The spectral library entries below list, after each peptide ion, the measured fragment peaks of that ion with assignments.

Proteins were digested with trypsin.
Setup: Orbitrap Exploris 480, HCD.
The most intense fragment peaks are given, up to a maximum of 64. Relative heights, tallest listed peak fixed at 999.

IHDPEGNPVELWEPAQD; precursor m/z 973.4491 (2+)
> 101.07 55 [imm. Q],
> 136.08 34,
> 141.10 35 [int. PA-CO],
> 159.09 63 [imm. W],
> 169.10 76 [int. PA],
> 175.12 33,
> 186.12 38,
> 200.10 66 [int. AQ],
> 244.09 112 [y2-H2O],
> 245.08 138 [y2-NH3],
> 259.07 38,
> 262.10 267 [y2],
> 277.08 48,
> 297.16 292 [int. PAQ],
> 316.11 50 [y3-NH3],
> 330.11 108,
> 333.14 77 [y3],
> 348.12 56,
> 366.17 39 [b3],
> 401.15 101,
> 408.18 44,
> 413.17 85 [y4-NH3],
> 419.15 55,
> 430.19 999 [y4],
> 541.22 40 [y5-H2O],
> 546.30 63,
> 548.21 45,
> 559.24 87 [y5],
> 560.23 29,
> 739.32 32,
> 745.30 29 [y6],
> 754.36 35,
> 763.33 203 [b7],
> 765.33 31,
> 774.40 29,
> 827.32 33,
> 955.40 36,
> 956.43 67,
> 959.46 110 [b9],
> 960.44 50,
> 976.46 30,
> 977.46 37,
> 1033.49 128,
> 1034.49 130,
> 1088.49 148 [b10],
> 1090.49 29,
> 1151.53 31,
> 1180.56 98,
> 1181.55 161,
> 1182.53 58,
> 1183.55 37 [y10],
> 1201.58 206 [b11],
> 1292.58 47,
> 1308.60 53,
> 1309.61 99,
> 1379.63 56,
> 1380.65 140,
> 1387.67 180 [b12],
> 1389.64 49,
> 1499.67 36 [b13-NH3],
> 1516.71 452 [b13],
> 1527.74 90,
> 1528.72 48,
> 1684.78 38 [b15]
Confidence: 99%

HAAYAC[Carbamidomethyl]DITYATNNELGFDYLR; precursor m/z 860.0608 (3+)
> 110.07 130 [imm. H],
> 120.08 83 [imm. F],
> 129.10 200,
> 136.08 999 [imm. Y],
> 155.08 90,
> 173.13 98,
> 175.12 276 [y1],
> 201.12 74,
> 209.10 203 [b2],
> 237.12 72,
> 244.16 120,
> 280.14 71 [b3],
> 288.20 72 [y2],
> 451.26 179 [y3],
> 463.21 70,
> 491.26 116,
> 493.21 241 [b9-H2O++],
> 496.27 123,
> 501.24 109,
> 502.22 178 [b9++],
> 514.24 156 [b5],
> 566.29 161 [y4],
> 574.74 112 [b10-H2O++],
> 601.79 132,
> 674.27 106 [b6],
> 713.36 144 [y5],
> 747.34 99,
> 758.42 189,
> 770.38 796 [y6],
> 789.29 364 [b7],
> 796.46 121,
> 797.39 102,
> 832.43 76,
> 842.42 141,
> 848.36 118 [b15++],
> 851.91 76,
> 853.93 78,
> 873.45 248,
> 874.44 129,
> 883.47 509 [y7],
> 902.38 327 [b8],
> 911.46 111,
> 985.42 354 [b9-H2O],
> 986.53 261,
> 1003.43 417 [b9],
> 1012.51 177 [y8],
> 1051.46 76,
> 1052.45 105,
> 1099.63 128,
> 1100.60 83,
> 1126.56 233 [y9],
> 1138.58 87,
> 1148.49 114 [b10-H2O],
> 1150.53 68,
> 1166.49 154 [b10],
> 1202.58 441,
> 1237.53 190 [b11],
> 1240.58 234 [y10],
> 1310.74 85,
> 1324.62 92 [y11-NH3],
> 1341.64 280 [y11],
> 1352.61 99,
> 1395.66 100 [y12-NH3],
> 1412.68 159 [y12]
Confidence: 99%